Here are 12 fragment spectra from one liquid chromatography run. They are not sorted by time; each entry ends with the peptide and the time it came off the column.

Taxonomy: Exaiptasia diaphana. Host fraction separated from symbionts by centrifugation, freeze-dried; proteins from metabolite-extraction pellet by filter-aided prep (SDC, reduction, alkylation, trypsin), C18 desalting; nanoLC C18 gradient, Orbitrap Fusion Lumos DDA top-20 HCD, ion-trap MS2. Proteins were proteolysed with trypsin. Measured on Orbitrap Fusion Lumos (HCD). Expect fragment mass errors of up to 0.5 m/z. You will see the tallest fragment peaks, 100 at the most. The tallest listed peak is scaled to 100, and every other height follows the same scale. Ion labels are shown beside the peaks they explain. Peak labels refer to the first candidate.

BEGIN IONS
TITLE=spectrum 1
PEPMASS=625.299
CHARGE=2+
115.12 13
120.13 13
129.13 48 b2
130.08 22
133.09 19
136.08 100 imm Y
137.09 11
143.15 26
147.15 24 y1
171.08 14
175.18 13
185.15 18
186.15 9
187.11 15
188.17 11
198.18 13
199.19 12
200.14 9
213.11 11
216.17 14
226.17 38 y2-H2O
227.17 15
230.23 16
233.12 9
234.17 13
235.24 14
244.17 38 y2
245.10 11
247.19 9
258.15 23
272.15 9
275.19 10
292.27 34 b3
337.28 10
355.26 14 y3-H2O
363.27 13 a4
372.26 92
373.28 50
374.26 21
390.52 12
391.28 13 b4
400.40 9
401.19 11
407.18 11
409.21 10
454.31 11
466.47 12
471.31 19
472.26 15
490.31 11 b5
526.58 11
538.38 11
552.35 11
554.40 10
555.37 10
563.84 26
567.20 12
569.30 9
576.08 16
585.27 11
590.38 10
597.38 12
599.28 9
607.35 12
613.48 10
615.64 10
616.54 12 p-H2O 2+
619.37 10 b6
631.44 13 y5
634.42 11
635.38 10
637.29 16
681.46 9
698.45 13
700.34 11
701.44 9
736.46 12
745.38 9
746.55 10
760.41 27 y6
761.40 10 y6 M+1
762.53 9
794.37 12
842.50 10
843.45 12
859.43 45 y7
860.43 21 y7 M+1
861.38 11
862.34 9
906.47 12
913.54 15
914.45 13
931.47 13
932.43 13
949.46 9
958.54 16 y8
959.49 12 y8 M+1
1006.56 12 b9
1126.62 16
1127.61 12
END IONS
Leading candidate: AGYVVEEEEPK
Certainty: almost certain, 99%
Runners-up: none close
tR = 24.5 min

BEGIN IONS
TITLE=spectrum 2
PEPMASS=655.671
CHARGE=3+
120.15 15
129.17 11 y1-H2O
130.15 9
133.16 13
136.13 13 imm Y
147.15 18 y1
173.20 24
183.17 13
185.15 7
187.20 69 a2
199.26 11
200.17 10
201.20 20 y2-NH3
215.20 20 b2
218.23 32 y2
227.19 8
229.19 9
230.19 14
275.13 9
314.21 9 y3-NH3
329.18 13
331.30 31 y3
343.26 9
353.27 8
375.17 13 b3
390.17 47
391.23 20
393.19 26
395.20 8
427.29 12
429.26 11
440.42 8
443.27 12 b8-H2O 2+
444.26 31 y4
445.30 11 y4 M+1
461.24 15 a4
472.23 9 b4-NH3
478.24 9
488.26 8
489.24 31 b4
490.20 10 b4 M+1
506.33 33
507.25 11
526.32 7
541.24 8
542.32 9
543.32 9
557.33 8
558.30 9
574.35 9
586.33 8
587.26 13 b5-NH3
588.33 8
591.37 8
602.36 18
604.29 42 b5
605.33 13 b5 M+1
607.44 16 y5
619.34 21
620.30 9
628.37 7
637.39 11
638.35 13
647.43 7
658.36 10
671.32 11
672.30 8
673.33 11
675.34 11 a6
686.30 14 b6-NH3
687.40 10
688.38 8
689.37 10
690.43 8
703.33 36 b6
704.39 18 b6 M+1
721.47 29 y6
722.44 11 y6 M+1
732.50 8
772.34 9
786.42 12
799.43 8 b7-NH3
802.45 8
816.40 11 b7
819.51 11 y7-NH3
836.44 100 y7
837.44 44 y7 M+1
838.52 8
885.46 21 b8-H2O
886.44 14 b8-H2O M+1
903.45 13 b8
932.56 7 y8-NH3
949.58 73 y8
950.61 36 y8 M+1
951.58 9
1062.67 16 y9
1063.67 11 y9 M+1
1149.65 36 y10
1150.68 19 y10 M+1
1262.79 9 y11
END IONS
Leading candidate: DVC(cam)NDVLSLLDNYLIAK
Certainty: almost certain, 99%
Runners-up: none close
tR = 83.6 min

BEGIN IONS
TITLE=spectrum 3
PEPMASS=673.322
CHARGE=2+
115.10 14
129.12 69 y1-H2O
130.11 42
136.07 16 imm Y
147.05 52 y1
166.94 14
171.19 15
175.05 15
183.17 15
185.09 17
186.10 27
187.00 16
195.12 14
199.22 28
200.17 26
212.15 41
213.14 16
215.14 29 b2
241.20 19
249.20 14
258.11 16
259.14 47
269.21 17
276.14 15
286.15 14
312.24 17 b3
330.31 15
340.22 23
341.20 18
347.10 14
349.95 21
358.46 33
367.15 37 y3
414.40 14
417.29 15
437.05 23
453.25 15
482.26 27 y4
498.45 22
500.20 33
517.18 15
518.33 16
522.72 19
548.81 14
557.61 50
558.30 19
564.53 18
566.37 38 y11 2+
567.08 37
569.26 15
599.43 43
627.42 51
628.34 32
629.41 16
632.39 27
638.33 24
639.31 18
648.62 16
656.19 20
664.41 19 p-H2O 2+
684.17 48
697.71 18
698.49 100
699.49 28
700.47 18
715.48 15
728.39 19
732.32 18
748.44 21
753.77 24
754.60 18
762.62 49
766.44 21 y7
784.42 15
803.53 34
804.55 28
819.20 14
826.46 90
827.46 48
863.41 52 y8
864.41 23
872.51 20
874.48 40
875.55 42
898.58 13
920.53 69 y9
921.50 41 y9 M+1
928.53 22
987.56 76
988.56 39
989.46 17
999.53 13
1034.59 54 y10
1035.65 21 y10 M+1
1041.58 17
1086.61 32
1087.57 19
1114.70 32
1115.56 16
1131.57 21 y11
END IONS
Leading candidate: VDPNGPGNIDGYK
Certainty: almost certain, 99%
Runners-up: none close
tR = 27.4 min

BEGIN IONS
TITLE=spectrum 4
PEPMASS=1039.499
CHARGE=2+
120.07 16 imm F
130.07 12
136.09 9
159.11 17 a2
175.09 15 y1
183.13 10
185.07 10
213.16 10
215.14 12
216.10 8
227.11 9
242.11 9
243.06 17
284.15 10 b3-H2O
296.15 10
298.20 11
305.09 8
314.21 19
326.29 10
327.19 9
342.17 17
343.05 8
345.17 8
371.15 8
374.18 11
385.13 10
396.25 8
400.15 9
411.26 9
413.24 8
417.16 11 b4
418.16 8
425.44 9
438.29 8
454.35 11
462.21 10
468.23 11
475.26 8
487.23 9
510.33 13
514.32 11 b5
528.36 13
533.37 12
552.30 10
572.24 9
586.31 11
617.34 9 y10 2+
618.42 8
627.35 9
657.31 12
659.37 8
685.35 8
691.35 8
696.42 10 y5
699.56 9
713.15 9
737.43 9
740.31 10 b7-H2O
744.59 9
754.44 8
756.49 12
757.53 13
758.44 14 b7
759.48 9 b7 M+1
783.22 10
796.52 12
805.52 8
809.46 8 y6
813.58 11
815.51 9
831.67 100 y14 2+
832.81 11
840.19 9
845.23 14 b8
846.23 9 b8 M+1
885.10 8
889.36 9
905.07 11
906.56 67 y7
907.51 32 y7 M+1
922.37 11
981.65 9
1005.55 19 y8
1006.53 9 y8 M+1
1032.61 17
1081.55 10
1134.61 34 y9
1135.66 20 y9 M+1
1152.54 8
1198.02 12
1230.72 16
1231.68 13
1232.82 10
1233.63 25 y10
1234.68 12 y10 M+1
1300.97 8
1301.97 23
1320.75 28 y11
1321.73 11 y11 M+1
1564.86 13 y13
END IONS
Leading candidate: ADDDPPFSVEVPLC(cam)TIFR
Certainty: almost certain, 99%
Runners-up: none close
tR = 78.1 min

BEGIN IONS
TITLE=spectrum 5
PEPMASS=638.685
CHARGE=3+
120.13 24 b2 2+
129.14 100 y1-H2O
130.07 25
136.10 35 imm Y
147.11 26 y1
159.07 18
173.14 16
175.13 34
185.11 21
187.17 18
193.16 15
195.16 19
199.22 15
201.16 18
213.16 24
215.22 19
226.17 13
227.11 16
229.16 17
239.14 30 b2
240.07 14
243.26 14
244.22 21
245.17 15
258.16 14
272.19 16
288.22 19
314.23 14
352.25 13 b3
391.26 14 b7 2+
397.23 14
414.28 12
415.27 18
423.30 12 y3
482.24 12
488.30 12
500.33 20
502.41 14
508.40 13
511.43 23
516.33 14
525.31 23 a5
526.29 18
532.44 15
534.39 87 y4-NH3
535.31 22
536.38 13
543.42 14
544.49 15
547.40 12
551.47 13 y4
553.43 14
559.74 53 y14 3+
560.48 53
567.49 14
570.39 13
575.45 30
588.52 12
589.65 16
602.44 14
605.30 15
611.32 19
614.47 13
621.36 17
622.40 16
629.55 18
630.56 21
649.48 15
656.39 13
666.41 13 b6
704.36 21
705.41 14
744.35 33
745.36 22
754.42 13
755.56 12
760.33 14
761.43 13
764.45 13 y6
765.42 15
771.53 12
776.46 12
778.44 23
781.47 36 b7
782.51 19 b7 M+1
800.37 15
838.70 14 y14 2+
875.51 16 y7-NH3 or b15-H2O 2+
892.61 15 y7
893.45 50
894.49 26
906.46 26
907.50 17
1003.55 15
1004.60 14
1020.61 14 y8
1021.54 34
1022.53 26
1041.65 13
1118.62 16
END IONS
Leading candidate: THLSNIDIQQVNKLYK
Certainty: almost certain, 99%
Runners-up: none close
tR = 38.9 min

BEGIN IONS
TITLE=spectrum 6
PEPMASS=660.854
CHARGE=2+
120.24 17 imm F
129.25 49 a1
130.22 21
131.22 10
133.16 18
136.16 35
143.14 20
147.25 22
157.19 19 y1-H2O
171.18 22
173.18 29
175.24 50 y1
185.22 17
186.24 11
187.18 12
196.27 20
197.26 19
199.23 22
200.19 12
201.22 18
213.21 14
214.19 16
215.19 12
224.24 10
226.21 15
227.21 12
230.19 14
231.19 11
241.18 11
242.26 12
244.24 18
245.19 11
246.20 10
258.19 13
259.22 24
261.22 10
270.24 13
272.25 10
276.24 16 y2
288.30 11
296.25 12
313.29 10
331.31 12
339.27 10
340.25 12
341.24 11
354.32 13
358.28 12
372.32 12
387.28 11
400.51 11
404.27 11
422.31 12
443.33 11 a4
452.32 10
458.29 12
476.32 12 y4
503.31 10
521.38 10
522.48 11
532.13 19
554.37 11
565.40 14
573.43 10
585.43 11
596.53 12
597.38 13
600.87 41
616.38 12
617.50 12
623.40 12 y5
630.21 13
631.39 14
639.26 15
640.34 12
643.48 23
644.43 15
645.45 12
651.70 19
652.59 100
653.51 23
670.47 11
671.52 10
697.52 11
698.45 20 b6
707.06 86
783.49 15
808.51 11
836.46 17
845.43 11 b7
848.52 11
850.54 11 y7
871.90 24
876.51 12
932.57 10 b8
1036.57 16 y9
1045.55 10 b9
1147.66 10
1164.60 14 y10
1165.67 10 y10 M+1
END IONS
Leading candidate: RQGENLFSITR
Certainty: almost certain, 99%
Runners-up: none close
tR = 31.7 min

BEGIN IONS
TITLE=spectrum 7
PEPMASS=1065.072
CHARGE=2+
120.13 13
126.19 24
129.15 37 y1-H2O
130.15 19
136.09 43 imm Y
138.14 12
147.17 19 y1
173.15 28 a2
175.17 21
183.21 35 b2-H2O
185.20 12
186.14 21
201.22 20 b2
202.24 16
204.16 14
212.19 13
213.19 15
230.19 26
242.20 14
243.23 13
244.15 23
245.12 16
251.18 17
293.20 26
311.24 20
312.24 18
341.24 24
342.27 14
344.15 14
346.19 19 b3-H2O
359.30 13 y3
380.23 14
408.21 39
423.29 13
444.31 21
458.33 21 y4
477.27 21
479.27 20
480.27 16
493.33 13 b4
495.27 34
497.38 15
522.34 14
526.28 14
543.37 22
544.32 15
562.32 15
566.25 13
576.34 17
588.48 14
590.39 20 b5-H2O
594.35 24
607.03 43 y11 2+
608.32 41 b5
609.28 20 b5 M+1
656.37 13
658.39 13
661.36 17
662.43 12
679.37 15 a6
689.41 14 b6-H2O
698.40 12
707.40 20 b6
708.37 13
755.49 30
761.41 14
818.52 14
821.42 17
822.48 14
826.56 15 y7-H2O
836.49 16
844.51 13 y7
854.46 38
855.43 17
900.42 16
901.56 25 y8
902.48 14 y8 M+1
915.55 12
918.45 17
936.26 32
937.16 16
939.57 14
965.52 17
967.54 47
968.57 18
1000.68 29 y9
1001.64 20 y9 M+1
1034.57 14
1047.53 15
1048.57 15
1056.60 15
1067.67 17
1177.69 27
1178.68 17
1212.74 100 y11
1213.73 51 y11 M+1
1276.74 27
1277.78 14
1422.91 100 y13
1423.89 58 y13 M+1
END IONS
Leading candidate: LSYEDVPIPDVGKEEVLVK
Certainty: almost certain, 99%
Runners-up: none close
tR = 60.2 min

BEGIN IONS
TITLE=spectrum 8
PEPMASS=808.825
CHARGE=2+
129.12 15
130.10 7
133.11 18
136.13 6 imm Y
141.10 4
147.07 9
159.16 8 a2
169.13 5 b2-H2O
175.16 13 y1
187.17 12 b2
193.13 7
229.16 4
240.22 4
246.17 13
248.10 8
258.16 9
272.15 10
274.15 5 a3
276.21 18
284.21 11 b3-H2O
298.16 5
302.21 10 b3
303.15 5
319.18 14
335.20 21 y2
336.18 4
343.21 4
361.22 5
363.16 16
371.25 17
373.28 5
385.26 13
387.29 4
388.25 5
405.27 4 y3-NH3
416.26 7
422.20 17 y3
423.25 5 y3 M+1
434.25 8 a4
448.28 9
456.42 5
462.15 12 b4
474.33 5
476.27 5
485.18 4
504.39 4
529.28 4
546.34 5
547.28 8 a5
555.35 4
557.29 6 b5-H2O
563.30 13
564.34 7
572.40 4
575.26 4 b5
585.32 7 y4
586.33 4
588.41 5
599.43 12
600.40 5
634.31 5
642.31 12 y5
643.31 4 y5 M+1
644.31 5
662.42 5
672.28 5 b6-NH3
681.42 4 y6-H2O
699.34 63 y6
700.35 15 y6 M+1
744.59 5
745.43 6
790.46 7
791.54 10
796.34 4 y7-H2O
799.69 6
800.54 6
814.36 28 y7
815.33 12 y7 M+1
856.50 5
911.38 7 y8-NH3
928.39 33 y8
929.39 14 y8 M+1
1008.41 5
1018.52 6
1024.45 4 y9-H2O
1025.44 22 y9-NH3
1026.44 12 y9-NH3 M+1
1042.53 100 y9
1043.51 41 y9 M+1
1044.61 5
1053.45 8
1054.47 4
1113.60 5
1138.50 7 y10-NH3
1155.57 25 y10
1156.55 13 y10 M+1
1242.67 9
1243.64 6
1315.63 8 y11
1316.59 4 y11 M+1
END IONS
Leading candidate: VSDC(cam)INNDGGYSC(cam)R
Certainty: almost certain, 99%
Runners-up: none close
tR = 22.2 min

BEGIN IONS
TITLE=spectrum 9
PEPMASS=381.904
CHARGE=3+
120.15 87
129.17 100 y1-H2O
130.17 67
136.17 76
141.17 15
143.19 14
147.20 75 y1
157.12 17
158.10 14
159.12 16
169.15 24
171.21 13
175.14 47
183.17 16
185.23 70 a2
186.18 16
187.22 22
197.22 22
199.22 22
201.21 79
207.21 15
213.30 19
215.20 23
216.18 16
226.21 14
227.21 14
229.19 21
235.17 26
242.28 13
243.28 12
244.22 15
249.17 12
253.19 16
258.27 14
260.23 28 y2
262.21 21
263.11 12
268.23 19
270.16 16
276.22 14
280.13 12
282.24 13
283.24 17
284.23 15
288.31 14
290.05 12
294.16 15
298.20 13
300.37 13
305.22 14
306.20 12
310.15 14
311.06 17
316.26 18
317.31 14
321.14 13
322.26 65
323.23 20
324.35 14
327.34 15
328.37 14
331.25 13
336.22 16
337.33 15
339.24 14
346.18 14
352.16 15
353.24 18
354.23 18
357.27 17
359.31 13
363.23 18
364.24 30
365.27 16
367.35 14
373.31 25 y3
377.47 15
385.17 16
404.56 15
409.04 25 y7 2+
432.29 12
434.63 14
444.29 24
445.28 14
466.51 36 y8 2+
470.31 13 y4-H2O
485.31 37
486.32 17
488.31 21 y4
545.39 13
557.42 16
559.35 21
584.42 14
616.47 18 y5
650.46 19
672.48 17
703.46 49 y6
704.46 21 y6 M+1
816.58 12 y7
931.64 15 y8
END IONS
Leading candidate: LVDLSKDIIK
Certainty: almost certain, 99%
Runners-up: none close
tR = 39.6 min

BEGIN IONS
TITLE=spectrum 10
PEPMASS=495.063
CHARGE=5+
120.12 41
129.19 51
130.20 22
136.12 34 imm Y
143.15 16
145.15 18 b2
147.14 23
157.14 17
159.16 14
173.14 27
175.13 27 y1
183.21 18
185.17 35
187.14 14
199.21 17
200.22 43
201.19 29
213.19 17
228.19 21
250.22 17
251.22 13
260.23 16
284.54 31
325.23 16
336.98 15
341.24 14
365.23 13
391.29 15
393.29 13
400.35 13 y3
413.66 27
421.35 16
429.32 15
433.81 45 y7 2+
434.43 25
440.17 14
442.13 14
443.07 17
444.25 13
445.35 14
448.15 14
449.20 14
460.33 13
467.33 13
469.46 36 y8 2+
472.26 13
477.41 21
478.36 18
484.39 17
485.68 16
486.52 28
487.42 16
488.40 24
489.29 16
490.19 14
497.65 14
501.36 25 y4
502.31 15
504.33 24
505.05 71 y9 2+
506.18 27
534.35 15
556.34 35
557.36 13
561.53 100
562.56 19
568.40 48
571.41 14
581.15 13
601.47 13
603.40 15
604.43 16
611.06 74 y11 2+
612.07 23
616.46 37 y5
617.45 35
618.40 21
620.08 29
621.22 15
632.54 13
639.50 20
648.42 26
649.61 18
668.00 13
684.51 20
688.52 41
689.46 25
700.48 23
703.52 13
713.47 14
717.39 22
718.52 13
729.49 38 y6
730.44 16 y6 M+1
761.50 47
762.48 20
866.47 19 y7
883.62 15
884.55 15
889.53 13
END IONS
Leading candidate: GSNYGTSKDEVIVLAAHIDTPKR
Certainty: almost certain, 99%
Runners-up: none close
tR = 41.2 min

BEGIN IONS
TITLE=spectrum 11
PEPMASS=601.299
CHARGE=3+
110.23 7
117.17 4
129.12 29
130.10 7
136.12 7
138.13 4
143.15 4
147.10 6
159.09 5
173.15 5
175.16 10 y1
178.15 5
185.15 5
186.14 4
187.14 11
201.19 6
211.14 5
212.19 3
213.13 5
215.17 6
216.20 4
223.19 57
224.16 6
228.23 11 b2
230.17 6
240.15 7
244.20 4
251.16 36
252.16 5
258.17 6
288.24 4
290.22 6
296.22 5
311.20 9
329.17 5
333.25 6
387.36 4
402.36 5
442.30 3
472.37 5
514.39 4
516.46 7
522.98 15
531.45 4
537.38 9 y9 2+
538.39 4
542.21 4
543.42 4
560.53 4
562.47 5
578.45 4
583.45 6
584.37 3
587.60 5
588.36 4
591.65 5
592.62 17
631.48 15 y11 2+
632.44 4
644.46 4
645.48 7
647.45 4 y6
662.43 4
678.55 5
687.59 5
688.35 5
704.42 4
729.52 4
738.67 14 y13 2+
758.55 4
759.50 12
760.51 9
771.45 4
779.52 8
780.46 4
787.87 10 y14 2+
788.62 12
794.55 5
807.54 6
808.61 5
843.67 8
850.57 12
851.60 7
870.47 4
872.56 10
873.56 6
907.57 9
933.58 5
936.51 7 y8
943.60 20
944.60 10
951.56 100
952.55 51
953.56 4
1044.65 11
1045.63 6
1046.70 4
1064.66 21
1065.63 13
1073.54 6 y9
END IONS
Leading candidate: VQVTLSTHEC(cam)SGLSQR
Certainty: almost certain, 99%
Runners-up: none close
tR = 27.7 min

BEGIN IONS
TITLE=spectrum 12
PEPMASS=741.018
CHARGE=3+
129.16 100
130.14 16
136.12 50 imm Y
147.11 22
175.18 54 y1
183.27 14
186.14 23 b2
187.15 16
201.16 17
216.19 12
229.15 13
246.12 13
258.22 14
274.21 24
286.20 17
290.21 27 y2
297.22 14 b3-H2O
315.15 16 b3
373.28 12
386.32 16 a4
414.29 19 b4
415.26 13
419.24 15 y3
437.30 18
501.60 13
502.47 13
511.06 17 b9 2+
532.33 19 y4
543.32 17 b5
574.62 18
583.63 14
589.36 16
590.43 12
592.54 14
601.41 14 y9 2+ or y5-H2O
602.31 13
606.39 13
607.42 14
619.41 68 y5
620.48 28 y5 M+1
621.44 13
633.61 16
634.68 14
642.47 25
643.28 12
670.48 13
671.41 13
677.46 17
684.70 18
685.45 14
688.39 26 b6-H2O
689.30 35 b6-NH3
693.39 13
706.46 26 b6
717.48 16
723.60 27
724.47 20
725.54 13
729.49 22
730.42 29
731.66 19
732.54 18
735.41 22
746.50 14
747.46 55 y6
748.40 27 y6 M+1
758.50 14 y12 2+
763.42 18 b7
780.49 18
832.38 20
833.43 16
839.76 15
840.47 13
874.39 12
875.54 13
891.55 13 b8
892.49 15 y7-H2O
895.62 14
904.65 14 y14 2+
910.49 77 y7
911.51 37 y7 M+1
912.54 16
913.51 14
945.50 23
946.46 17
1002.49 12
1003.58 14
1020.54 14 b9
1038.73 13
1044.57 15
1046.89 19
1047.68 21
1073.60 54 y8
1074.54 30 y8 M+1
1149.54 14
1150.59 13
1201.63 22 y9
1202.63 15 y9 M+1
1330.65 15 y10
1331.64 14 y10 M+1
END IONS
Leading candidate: KGEVEYGKEQYYQSIEDR
Certainty: almost certain, 99%
Runners-up: none close
tR = 29.5 min